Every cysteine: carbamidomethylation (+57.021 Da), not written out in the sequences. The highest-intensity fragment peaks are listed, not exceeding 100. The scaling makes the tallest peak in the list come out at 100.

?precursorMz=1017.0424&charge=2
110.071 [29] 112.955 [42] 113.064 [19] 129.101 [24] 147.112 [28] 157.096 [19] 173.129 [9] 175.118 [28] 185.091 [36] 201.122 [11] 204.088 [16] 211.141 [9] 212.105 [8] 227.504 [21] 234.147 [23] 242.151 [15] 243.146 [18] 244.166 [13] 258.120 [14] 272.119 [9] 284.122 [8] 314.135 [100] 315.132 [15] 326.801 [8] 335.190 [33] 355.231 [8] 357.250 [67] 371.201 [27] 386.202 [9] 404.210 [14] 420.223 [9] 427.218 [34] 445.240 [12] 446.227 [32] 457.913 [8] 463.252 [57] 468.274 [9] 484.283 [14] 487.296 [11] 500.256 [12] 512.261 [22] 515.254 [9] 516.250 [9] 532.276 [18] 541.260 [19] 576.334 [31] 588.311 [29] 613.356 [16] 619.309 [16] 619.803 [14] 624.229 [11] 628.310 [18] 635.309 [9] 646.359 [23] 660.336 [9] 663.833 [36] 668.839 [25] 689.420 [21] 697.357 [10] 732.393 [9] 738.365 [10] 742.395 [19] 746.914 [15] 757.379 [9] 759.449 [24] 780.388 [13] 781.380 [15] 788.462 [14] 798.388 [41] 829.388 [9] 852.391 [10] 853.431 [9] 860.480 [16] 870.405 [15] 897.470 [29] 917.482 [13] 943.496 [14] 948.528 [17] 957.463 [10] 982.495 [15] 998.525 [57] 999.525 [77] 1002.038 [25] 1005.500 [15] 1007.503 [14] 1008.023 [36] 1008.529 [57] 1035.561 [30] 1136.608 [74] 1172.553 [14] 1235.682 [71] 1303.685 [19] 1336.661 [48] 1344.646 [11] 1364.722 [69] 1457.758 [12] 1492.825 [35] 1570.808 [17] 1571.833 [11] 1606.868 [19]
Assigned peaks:
- 147.112: y1
- 234.147: y2
- 335.190: y3
- 463.252: y4
- 576.334: y5
- 689.420: y6
- 948.528: y9
- 1035.561: y10
- 1136.608: y11
- 1235.682: y12
- 1364.722: y13
- 1492.825: y14
- 746.914: y14(2+)
- 1606.868: y15
- 860.480: y16(2+)
- 185.091: b2
- 314.135: b3
- 427.218: b4
- 541.260: b5
- 798.388: b7
- 897.470: b8
- 998.525: b9
- 1344.646: b13
- 1457.758: b14
- 1570.808: b15
- 129.101: y1-18
- 445.240: y4-18
- 446.227: y4-17
- 780.388: b7-18
- 781.380: b7-17
- 628.310: b12-18(2+)
- 663.833: b13-18(2+)
- 157.096: a2
- 1008.023: precursor-18(2+)
- 1008.529: precursor-17(2+)
- 173.129: internal VT-28
- 201.122: internal VT
- 242.151: internal IQ
- 243.146: internal NK
- 355.231: internal LIQ
Suggested sequence: [Delta:H(2)C(2)]-SAELNKEVTSSTALIQTSK, probability 0.75

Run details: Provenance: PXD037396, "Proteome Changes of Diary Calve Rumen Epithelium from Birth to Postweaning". Species: Bos taurus. Recorded for this sample: strain: Holstein; material: rumen epithelium. The protease used was trypsin. Acquisition details: instrument Q Exactive HF, fragmentation HCD.